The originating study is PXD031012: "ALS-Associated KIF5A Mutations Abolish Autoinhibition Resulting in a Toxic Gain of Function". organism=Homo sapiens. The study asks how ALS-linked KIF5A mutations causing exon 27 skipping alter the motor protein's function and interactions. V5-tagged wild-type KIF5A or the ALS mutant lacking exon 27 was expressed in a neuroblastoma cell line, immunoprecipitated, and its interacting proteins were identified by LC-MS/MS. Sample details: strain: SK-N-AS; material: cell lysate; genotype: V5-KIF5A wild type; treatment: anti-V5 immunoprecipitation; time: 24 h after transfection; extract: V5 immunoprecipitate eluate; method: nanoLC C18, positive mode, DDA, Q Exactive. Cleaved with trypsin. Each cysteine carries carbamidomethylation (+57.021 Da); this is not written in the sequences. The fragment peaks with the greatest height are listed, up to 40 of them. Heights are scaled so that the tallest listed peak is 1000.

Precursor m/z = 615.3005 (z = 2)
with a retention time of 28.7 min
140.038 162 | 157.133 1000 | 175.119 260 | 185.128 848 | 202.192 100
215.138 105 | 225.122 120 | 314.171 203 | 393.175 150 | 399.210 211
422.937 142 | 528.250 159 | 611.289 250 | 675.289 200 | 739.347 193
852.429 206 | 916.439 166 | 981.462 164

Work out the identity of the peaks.
175.12 y1 +R, 399.21 y3 +SH, 528.25 y4 +E, 675.29 y5 +M[+15.9949], 916.44 y7 +LQ, 185.13 b2 +AL, 314.17 b3 +E, 611.29 y5-CH4SO, 739.35 y6-CH4SO, 393.18 y6-H2O++, 852.43 y7-CH4SO, 157.13 a2

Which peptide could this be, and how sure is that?
1) ALELQM[+15.9949]ESHR (very high, 99%)

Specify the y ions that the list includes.
y1, y3, y4, y5 and y7.

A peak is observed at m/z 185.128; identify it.
Ion: b2. m/z: 185.128. Corresponds to the first 2 residues (AL), charge 1+.

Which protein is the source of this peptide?
Kinesin heavy chain isoform 5A (KIF5A, Q12840), residues 698 to 707.

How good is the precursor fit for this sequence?
Calculated m/z 615.3008 implies an error of -0.5 ppm.